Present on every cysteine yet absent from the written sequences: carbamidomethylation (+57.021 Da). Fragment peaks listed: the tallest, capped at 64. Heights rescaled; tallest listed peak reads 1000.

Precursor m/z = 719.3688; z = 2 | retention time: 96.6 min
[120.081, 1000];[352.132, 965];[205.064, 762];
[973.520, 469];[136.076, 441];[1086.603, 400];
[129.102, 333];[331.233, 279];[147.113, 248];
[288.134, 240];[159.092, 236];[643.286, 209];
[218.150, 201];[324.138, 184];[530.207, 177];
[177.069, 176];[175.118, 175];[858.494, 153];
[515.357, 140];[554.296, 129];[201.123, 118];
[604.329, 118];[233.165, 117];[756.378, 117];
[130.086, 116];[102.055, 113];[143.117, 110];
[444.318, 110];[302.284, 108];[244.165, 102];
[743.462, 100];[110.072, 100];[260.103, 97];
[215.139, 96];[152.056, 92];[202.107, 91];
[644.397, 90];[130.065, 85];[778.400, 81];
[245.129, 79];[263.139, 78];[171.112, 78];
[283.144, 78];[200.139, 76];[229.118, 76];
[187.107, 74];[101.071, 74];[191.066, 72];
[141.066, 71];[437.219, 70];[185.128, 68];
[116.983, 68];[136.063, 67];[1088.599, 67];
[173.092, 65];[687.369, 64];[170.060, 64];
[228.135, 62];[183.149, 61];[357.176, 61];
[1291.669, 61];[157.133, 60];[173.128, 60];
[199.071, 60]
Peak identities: y1 (147.113), y2 (218.150), y3 (331.233), y4 (444.318), y5 (515.357), y6 (644.397), y7 (743.462), y8 (858.494), y9 (973.520), y10 (1086.603), b2 (205.064), b3 (352.132), y1-H2O (129.102), y1-NH3 (130.086), y2-H2O (200.139), y2-NH3 (201.123), b2-CH4SO (141.066), b3-CH4SO (288.134), a2 (177.069), a3 (324.138), precursor-CH4SO 2+ (687.369), internal AI-CO (157.133), internal AI (185.128), internal ID (229.118), imm(E) (102.055), imm(F) (120.081)
Rank 1: M[Oxidation]GFIDDVEAILAK
Confidence: high
Chemical formula: C64H104N14O21S | Matched intensity: 62% | Backbone bonds with an ion: 11 of 12 | Neutral mass: 1436.723 Da

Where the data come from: Proteolysis: trypsin. The fragmentation method was HCD, and the measurements were made on Q Exactive HF-X.